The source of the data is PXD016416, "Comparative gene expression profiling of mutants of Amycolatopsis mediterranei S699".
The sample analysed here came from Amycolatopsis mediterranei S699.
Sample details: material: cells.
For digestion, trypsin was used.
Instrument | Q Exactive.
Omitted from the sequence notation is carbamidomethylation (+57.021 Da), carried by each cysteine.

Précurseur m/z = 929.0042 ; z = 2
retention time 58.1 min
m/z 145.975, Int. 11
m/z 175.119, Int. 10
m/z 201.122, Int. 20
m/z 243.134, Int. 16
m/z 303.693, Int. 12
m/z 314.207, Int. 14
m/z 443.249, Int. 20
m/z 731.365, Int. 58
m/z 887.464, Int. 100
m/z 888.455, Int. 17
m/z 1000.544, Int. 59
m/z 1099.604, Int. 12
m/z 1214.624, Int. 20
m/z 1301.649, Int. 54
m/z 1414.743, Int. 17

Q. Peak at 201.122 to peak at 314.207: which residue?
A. Here the gap is 113.085, a match for leucine or isoleucine (L/I) with its residue mass of 113.084.

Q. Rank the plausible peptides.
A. {"SLLELSDVLGVAQELDR": 0.99}

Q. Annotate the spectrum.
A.
* 175.119 = y1
* 201.122 = b2
* 243.134 = int LE
* 314.207 = b3
* 443.249 = b4
* 731.365 = y6
* 887.464 = y8
* 1000.544 = y9
* 1099.604 = y10
* 1214.624 = y11
* 1301.649 = y12
* 1414.743 = y13

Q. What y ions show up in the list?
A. y1, y6, y8, y9, y10, y11, y12 and y13.

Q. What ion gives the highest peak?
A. It is y8 at m/z 887.464: the last 8 residues (GVAQELDR), charge 1+.